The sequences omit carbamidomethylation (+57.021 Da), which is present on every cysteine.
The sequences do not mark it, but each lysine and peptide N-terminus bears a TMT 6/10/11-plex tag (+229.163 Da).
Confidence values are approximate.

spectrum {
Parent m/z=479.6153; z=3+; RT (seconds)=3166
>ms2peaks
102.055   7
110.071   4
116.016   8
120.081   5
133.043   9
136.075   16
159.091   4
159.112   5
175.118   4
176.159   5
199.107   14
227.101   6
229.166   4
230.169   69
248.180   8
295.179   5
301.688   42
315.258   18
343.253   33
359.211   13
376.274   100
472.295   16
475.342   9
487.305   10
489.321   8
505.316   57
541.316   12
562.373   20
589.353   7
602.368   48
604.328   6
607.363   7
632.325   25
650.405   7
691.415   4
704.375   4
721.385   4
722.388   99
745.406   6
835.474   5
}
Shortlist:
1. IYTDLPEK [99%]
Theoretical neutral mass: 1435.8328 Da; Explained intensity: 74%; Bond coverage: 6 of 7; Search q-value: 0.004; Taxon: Mus musculus; Precursor neutral mass: 1435.824 Da; Order taken from the database: Y2-T3
Peak assignments: 102.055 Imm-E, 136.075 Imm-Y, 199.107 int(PE-CO), 227.101 int(PE), 230.169 whole tag, 301.688 y3++, 315.258 a1, 343.253 b1, 376.274 y1, 487.305 y2-H2O, 505.316 y2, 589.353 b3-H2O, 602.368 y3, 607.363 b3, 704.375 b4-H2O, 722.388 b4, 835.474 b5

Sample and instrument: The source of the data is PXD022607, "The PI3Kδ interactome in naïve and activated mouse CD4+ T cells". Species of origin: Mus musculus. Digestion: trypsin. Mass spectrometer Q Exactive Plus, fragmentation HCD.